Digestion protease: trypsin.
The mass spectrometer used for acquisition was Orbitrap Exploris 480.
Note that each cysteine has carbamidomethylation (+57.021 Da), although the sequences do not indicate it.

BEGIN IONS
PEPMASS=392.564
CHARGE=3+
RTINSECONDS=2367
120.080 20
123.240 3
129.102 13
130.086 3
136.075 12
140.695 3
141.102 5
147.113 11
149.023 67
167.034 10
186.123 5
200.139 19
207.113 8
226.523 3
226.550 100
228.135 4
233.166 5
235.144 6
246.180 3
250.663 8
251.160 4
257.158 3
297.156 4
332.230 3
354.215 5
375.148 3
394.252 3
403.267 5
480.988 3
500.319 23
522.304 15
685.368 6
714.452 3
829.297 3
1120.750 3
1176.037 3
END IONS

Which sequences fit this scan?
NISFTIPAGKK (confidence 0.99)

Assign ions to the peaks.
y5 at 500.319, imm(F) at 120.080, a2 at 200.139, y1-H2O at 129.102, y1 at 147.113, y5^2 at 250.663, y4 at 403.267, int(PAGK) at 354.215, b2 at 228.135, b3-H2O at 297.156, y1-NH3 at 130.086, y3 at 332.230, y7 at 714.452

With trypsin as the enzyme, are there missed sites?
1 skipped, after K10.

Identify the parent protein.
Iron-sulfur clusters transporter ATM1, mitochondrial (DAEQUDRAFT_672249, A0A165PAT6, Daedalea quercina), residues 471 to 481; number of other genes with the same peptide: 1.